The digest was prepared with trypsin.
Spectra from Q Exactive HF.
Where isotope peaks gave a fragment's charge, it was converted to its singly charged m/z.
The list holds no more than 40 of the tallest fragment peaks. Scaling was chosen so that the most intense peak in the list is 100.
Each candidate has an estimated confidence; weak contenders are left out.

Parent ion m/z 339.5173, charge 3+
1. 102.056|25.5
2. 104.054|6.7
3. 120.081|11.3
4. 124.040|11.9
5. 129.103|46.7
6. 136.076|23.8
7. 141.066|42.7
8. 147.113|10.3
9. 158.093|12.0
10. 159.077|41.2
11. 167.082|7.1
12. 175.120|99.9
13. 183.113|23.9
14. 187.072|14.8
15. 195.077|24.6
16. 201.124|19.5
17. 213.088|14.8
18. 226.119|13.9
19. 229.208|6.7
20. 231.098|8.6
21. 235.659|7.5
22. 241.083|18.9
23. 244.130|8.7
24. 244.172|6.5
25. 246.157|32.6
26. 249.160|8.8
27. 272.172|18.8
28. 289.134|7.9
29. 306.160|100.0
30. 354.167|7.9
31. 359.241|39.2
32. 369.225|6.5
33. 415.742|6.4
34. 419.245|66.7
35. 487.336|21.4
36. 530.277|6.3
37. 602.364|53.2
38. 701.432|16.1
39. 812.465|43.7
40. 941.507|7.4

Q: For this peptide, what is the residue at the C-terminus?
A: R, arginine.

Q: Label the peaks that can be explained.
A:
  175.120 y1 +R
  246.157 y2 +A
  359.241 y3 +L
  487.336 y4 +K
  244.172 y4 2+
  602.364 y5 +D
  701.432 y6 +V
  415.742 y7 2+ +E
  187.072 b2 +GE
  158.093 y1-NH3
  235.659 y4-NH3 2+
  812.465 y7-H2O
  941.507 y8-H2O
  159.077 a2
  244.130 internal DK
  102.056 immonium E

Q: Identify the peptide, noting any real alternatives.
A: GEEVDKLAR
Estimated probability: 0.99

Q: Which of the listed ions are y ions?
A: y1, y2, y3, y4, y5, y6 and y7.

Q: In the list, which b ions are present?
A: b2.